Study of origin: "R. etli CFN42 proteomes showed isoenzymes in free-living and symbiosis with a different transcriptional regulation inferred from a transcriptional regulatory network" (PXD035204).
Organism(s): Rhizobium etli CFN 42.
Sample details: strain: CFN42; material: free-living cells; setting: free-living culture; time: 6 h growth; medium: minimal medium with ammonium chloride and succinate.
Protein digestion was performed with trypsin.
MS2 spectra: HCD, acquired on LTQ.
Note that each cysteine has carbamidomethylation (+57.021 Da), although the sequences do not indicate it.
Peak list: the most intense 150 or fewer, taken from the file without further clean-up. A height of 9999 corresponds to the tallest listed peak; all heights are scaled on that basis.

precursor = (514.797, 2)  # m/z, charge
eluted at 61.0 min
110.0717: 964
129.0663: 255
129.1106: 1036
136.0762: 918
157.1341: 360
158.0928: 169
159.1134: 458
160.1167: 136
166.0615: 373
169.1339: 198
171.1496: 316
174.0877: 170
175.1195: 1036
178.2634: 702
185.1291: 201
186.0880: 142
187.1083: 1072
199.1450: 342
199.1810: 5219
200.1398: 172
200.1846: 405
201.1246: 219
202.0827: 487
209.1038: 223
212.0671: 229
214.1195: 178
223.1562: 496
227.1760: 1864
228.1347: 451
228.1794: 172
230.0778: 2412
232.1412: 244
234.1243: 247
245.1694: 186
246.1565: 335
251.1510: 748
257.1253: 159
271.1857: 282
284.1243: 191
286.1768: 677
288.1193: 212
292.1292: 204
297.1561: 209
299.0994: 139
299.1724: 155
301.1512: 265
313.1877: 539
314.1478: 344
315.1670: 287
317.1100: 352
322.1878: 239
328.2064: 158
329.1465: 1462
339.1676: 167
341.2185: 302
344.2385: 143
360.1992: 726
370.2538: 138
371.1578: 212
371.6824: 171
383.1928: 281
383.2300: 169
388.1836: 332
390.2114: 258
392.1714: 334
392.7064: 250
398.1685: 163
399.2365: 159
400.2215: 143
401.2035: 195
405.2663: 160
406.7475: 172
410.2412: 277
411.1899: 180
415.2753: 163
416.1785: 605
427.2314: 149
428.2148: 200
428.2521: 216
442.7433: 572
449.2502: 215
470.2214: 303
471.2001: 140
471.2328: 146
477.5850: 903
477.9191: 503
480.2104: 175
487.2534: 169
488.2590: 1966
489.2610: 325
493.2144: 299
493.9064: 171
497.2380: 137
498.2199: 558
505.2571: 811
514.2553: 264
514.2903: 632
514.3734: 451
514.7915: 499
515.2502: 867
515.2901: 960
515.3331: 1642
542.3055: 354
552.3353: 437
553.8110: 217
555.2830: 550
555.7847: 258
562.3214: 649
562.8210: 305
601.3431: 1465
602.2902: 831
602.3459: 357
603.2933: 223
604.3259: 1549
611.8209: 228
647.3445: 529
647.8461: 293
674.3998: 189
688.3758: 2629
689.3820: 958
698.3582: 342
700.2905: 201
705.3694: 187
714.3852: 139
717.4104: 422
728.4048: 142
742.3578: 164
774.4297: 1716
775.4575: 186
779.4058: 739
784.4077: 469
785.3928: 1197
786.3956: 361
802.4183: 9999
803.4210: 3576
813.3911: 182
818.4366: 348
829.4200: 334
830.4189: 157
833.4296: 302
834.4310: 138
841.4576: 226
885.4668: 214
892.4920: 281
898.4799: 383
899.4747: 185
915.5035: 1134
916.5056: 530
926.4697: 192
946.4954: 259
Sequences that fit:
#1 LLNSLQNAR - 99%
Calculated mass: 1027.5774 Da
Intensity explained: 46%
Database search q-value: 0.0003
Source protein: histidine kinase (RHE_CH01536, Q2K9Z7)
Protein positions: 205-213
Protein's organism: Rhizobium etli
Neutral mass: 1027.579 Da
Residues whose order the peaks leave open: none
Assigned peaks:
y7: 802.4183
a2: 199.1810
y7 iso1: 803.4210
y6: 688.3758
y4: 488.2590
b2: 227.1760
y5: 601.3431
y7-17: 785.3928
y8: 915.5035
y1: 175.1195
y6 iso1: 689.3820
y3: 360.1992
y8 iso1: 916.5056
int. NS: 202.0827
y7-18: 784.4077
int. LN: 228.1347
a2 iso1: 200.1846
y8-17: 898.4799
y7-17 iso1: 786.3956
y5 iso1: 602.3459
int. QNA: 314.1478
y2: 246.1565
y4 iso1: 489.2610
b3: 341.2185
int. LNS: 315.1670
b4-18: 410.2412
y7-18^2: 392.7064
int. SL: 201.1246
b4: 428.2521
y8-18^2: 449.2502
int. LNS-18: 297.1561
b2 iso1: 228.1794
int. LN-28: 200.1398
int. NS-28: 174.0877
y1-17: 158.0928
int. LQNA: 427.2314
y4-17: 471.2328
int. NA: 186.0880